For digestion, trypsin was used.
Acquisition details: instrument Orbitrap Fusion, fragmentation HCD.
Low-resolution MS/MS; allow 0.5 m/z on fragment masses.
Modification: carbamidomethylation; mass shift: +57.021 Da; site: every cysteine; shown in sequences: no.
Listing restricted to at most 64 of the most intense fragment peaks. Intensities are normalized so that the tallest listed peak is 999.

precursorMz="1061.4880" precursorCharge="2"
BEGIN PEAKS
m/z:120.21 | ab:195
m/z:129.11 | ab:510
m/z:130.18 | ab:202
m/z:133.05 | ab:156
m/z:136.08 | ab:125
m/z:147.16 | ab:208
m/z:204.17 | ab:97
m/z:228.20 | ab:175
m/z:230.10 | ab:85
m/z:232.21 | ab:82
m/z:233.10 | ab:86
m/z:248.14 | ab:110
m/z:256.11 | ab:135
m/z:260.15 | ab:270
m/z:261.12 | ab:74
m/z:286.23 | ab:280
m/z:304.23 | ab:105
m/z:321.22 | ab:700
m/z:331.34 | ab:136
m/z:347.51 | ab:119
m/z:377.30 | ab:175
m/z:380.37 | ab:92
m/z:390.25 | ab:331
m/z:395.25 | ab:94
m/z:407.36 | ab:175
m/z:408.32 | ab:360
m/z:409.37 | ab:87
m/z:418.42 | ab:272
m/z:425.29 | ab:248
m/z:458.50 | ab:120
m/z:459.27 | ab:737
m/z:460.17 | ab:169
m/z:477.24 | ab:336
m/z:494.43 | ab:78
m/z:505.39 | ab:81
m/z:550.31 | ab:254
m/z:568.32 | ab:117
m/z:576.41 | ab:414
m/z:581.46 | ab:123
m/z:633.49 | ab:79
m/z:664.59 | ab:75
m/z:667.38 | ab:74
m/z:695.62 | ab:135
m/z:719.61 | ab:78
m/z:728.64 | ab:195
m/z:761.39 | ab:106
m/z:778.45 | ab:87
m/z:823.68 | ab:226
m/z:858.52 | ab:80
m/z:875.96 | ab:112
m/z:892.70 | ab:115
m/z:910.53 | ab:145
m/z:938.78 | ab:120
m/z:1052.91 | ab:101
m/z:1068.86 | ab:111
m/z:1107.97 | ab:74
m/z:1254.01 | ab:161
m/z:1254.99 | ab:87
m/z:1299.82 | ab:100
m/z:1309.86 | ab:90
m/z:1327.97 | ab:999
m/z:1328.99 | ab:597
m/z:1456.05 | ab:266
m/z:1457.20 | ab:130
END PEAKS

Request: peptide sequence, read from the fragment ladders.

The precursor ion (m/z 1061.4880, charge 2+) has a neutral mass of 2120.961 Da.

y series (read from the C-terminus; start 19.018, water plus a proton):
y1 147.16: +128.14 = K/Q
y2 260.15: +112.99 = L/I
y3 331.34: +71.19 = A
y4 418.42: +87.08 = S
y5 581.46: +163.04 = Y
y6 695.62: +114.16 = N
y7 823.68: +128.06 = K/Q
y8 938.78: +115.10 = D
y(n) 1327.97: +389.19 = residues not identified by this step
y(n) 1456.05: +128.08 = K/Q
From: last y ion; to: whole peptide (MH+); difference: 665.92 = residues not identified by this step

Stepping through the b ions from the N-terminus, beginning from a proton (1.007):
b2 321.22: +320.21 = maybe C(+57.02) + C(+57.02)
b3 408.32: +87.10 = S
b4 568.32: +160.00 = C(+57.02)
b5 667.38: +99.06 = V
b(n) 1299.82: +632.44 = residues not identified by this step

Sequence with mass gaps: [320.21]SCV(K/Q)[389.19]D(K/Q)NYSAL(K/Q). Each L may be isoleucine.

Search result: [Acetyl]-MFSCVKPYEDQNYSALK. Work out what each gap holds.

- [Acetyl]-MF: calculated 320.119, observed 320.21
- PYE: calculated 389.159, observed 389.19
The whole peptide comes to 2120.955 Da, against 2120.961 measured.

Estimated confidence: 0.99
Marked peaks:
mz,ion
1327.97,y11
321.22,b2
1328.99,y11 13C
129.11,y1-H2O
408.32,b3
390.25,b3-H2O
418.42,y4
260.15,y2
1456.05,y12
550.31,b4-H2O
823.68,y7
147.16,y1
728.64,y12 2+
120.21,imm(F)
331.34,y3
695.62,y6
1457.20,y12 13C
136.08,imm(Y)
581.46,y5
938.78,y8
568.32,b4
892.70,b7 or y15-H2O 2+
1052.91,precursor-H2O 2+
1299.82,b10
380.37,a3
409.37,b3 13C
778.45,b6-NH3
719.61,y12-H2O 2+
664.59,y11 2+
667.38,b5